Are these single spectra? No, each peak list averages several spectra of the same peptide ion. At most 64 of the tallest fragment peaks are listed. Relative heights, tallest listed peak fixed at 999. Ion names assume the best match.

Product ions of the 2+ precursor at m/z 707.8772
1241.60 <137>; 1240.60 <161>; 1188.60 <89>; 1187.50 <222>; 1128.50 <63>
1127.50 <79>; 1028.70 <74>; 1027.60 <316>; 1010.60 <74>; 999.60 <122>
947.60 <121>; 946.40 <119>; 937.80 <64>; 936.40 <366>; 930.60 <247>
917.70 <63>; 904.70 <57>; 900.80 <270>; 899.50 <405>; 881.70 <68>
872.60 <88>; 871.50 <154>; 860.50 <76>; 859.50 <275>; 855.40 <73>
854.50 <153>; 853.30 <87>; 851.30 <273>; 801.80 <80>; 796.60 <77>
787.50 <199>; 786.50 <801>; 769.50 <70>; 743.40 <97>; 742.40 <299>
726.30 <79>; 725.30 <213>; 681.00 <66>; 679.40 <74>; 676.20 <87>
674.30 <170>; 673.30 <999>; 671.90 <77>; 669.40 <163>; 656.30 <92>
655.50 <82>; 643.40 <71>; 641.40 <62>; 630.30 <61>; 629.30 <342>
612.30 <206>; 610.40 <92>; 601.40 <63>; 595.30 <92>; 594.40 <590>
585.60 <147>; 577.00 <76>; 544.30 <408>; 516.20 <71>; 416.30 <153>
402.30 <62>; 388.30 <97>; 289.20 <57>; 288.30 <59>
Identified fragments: 288.30 = y2 | 388.30 = b3 | 416.30 = y3 | 516.20 = b4 | 544.30 = y4 | 594.40 = y9++ | 601.40 = a5 | 612.30 = b5-NH3 | 629.30 = b5 | 630.30 = b5 iso1 | 656.30 = y5-NH3 | 673.30 = y5 | 674.30 = y5 iso1 | 725.30 = b6-NH3 | 726.30 = b6-NH3 iso1 | 742.40 = b6 | 743.40 = b6 iso1 | 769.50 = y6-NH3 | 786.50 = y6 | 787.50 = y6 iso1 | 854.50 = b7-NH3 | 855.40 = b7-NH3 iso1 | 871.50 = b7 | 872.60 = b7 iso1 | 899.50 = y7 | 999.60 = b8 | 1010.60 = y8-NH3 | 1027.60 = y8 | 1028.70 = y8 iso1 | 1127.50 = b9 | 1128.50 = b9 iso1 | 1187.50 = y9 | 1188.60 = y9 iso1 | 1240.60 = b10 | 1241.60 = b10 iso1
Call: NLC(cam)QLIEQQLR [0.99]
Molecular formula: C59H103N19O19S | Protein: Signal transduction histidine-protein kinase BarA (barA, P0AEC5) | Location: 877-887 | Species: Escherichia coli | Residues whose order the peaks leave open: N1-L2

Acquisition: The sample originates from Escherichia coli. Which fragmentation method? CID. Fragments were measured at unit resolution, so match them within 0.5 m/z.